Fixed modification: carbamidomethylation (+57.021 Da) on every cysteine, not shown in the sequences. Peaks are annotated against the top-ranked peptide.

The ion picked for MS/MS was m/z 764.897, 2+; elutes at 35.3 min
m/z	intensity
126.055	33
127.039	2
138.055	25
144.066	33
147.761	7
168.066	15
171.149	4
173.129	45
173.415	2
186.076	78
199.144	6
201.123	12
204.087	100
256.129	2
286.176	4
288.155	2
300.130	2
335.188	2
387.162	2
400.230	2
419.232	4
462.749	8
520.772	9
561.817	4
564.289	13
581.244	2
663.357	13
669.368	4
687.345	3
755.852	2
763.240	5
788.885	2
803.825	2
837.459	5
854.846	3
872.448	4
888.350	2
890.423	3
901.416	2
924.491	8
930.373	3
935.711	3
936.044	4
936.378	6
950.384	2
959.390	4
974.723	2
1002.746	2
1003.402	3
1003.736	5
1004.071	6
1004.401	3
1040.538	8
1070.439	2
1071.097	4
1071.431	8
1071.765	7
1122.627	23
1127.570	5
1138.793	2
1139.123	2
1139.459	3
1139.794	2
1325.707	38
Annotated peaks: no assignments
Peptide call: unknown
Measured neutral mass: 1527.779 Da

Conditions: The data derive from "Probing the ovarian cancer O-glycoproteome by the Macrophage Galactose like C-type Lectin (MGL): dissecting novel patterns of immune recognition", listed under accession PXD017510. Sample species: Homo sapiens. Proteolysis was carried out with trypsin. Peptides were fragmented with HCD and the spectra were recorded on Orbitrap Fusion.